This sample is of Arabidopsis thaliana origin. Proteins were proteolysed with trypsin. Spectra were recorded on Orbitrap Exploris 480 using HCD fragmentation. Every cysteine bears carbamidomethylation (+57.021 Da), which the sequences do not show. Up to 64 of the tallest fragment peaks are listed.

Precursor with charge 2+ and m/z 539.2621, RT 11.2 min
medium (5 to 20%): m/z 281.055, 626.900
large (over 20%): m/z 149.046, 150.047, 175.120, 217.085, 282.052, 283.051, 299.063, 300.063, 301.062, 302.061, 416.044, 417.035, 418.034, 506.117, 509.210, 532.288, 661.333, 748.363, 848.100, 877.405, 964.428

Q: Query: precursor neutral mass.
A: 1076.510 Da, i.e. (m/z − 1.00728) × 2.

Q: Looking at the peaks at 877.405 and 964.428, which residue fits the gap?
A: The difference is 87.023, which corresponds to serine (S), residue mass 87.032.

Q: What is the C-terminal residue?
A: Arginine (R)

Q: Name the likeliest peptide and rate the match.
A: LSESEAANTR - 0.99

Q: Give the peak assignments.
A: 175.120 is y1, 532.288 is y5, 661.333 is y6, 748.363 is y7, 877.405 is y8, 964.428 is y9

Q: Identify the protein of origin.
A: MATH domain-containing protein (AXX17_At2g21090, A0A384KF20), residues 1392 to 1401; number of other genes with the same peptide: 4.

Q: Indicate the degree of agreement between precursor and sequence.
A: m/z calculated: 539.2622. Resulting error: -0.2 ppm.

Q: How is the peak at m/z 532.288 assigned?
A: The ion at m/z 532.288 is y5, corresponding to the last 5 residues (AANTR), charge 1+.

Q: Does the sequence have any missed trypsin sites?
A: No, none.